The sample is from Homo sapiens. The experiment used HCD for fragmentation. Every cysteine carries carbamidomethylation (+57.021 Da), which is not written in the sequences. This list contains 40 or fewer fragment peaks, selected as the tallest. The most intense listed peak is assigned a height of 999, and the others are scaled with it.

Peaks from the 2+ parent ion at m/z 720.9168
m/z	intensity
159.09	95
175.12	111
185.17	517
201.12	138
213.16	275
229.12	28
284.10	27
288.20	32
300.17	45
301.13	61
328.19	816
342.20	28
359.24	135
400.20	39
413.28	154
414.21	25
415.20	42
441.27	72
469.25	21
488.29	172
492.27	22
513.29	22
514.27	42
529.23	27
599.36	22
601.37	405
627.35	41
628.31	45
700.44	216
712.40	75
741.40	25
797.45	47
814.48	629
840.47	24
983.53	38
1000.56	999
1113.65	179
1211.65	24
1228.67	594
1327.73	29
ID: LVDIWNVIEALR
Probability correct: 99%
Modified residues: none | Molecular formula: C67H109N17O18 | Theoretical neutral mass: 1439.8136 Da | Explained intensity: 98% | Backbone bonds with an ion: 11 of 11 | From protein: Dystrobrevin alpha (DTNA, Q9Y4J8) | Location: 52-63 | Organism: Homo sapiens | Precursor neutral mass: 1439.819 Da
Marked peaks: 175.12 is y1 +R, 288.20 is y2 +L, 359.24 is y3 +A, 488.29 is y4 +E, 601.37 is y5 +I, 700.44 is y6 +V, 814.48 is y7 +N, 1000.56 is y8 +W, 1113.65 is y9 +I, 1228.67 is y10 +D, 1327.73 is y11 +V, 213.16 is b2 +LV, 328.19 is b3 +D, 441.27 is b4 +I, 627.35 is b5 +W, 741.40 is b6 +N, 840.47 is b7 +V, 797.45 is y7-17, 983.53 is y8-17, 492.27 is y8-17^2, 1211.65 is y10-17, 185.17 is a2, 413.28 is a4, 599.36 is a5, 712.40 is parent-17^2, 201.12 is int. DI-28, 229.12 is int. DI, 300.17 is int. IW, 301.13 is int. WN, 342.20 is int. VIE, 400.20 is int. WNV, 414.21 is int. IWN, 415.20 is int. DIW, 513.29 is int. IWNV, 514.27 is int. VDIW, 159.09 is imm(W)